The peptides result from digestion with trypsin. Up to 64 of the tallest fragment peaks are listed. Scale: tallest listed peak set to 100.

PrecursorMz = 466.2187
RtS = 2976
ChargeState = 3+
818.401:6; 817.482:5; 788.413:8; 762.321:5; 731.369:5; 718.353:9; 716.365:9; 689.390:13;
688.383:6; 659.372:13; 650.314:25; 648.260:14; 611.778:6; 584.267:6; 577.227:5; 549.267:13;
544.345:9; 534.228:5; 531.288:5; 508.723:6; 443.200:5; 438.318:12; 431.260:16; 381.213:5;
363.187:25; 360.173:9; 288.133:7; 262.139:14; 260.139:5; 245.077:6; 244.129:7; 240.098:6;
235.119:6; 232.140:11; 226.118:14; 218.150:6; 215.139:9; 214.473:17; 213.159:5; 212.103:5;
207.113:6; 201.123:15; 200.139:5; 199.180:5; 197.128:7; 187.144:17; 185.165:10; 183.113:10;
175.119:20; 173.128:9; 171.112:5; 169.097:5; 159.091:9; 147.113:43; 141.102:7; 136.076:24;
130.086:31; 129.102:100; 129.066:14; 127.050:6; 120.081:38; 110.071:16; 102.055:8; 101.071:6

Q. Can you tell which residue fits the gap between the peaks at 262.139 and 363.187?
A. The observed gap, 101.048, agrees with the residue mass of threonine (T), 101.048.

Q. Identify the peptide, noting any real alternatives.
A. AGDKM(ox)EVTWTDK
Confidence in the match: confident, 99%

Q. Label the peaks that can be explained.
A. 147.11 is y1, 262.14 is y2, 363.19 is y3, 549.27 is y4, 650.31 is y5, 129.07 is b2, 648.26 is b6, 129.10 is y1-H2O, 130.09 is y1-NH3, 244.13 is y2-H2O, 731.37 is y6-H2O, 584.27 is b6-CH4SO, 508.72 is b9-H2O^2, 101.07 is a2, 102.06 is imm. E, 159.09 is imm. W

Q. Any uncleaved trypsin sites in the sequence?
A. Cleavage did not occur after K4; the total is 1.